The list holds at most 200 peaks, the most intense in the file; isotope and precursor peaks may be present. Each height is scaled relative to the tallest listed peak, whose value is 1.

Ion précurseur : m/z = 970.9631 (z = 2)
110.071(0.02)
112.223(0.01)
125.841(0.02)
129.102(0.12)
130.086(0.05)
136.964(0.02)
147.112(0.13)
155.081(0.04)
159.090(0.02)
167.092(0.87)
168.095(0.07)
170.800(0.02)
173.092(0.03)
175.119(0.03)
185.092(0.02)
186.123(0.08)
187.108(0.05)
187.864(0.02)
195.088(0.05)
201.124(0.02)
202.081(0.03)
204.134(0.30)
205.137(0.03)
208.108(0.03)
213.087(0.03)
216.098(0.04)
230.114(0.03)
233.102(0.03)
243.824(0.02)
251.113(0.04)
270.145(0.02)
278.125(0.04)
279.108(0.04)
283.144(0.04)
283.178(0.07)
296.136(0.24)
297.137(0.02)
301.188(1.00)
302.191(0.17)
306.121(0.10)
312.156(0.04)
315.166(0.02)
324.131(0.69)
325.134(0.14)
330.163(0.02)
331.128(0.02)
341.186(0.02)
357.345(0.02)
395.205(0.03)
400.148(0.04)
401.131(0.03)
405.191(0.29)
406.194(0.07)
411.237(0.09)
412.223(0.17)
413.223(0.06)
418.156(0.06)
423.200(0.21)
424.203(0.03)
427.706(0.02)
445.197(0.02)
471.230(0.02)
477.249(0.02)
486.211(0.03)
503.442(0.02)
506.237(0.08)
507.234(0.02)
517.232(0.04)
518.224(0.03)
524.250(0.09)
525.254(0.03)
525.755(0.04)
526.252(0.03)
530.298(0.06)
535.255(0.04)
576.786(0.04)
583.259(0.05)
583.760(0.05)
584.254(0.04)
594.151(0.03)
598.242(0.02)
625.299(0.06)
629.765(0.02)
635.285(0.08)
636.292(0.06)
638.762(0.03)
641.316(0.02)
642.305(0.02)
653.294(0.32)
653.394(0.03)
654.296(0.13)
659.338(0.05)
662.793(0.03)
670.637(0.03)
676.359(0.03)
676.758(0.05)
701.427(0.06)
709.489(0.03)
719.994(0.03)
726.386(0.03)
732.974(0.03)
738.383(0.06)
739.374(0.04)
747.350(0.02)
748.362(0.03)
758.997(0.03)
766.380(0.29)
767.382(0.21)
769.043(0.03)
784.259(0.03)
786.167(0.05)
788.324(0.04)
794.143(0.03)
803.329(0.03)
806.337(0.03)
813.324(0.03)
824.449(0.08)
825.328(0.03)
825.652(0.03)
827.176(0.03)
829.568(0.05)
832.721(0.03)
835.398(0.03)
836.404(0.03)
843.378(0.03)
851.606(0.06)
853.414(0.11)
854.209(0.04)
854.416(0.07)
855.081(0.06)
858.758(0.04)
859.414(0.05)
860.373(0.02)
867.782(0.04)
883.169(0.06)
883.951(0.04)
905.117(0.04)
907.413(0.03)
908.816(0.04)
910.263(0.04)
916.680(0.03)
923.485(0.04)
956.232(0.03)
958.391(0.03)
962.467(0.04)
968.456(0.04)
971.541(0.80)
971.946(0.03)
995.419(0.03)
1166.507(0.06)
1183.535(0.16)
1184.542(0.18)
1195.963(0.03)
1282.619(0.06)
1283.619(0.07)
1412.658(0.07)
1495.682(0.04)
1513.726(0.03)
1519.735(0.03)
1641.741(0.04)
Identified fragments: 147.112 y1, 204.134 y2, 301.188 y3, 530.298 y5, 659.338 y6, 195.088 b1, 324.131 b2, 423.200 b3, 524.250 b4, 653.294 b5, 766.380 b6, 853.414 b7, 1183.535 b10, 1282.619 b11, 129.102 y1-H2O, 130.086 y1-NH3, 186.123 y2-H2O, 187.108 y2-NH3, 283.178 y3-H2O, 411.237 y4-H2O, 412.223 y4-NH3, 641.316 y6-H2O, 642.305 y6-NH3, 306.121 b2-H2O, 405.191 b3-H2O, 506.237 b4-H2O, 635.285 b5-H2O, 748.362 b6-H2O, 835.398 b7-H2O, 525.755 b9-H2O++, 1166.507 b10-NH3, 583.259 b10-H2O++, 583.760 b10-NH3++, 1495.682 b13-NH3, 167.092 a1, 296.136 a2, 395.205 a3, 625.299 a5, 738.383 a6, 962.467 parent-NH3++, 155.081 PG internal, 201.124 VT internal, 202.081 SN internal, 216.098 NT internal, 230.114 TQ internal, 315.166 ISN internal, 331.128 NTD internal, 418.156 SNTD internal, 445.197 TDVE internal, 110.071 H immonium, 168.095 a1 isotope, 205.137 y2 isotope, 297.137 a2 isotope, 302.191 y3 isotope, 325.134 b2 isotope, 406.194 b3-H2O isotope, 413.223 y4-NH3 isotope, 424.203 b3 isotope, 525.254 b4 isotope, 526.252 b9-H2O++ isotope, 636.292 b5-H2O isotope, 654.296 b5 isotope, 767.382 b6 isotope, 836.404 b7-H2O isotope, 854.416 b7 isotope, 1184.542 b10 isotope, 1283.619 b11 isotope
Peptide candidates:
1. [Carbamidomethyl]-HEVTEISNTDVETQPGK | moderate
2. H[Carbamidomethyl]EVTEISNTDVETQPGK | very weak
Localization is not certain.

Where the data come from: The biological material was derived from Mus musculus. Sample details: material: keratinocytes; genotype: Cre-inducible TurboID-MAP3K1 transgenic. Proteins were proteolysed with trypsin. The instrument was Orbitrap Eclipse, and the fragmentation method was HCD.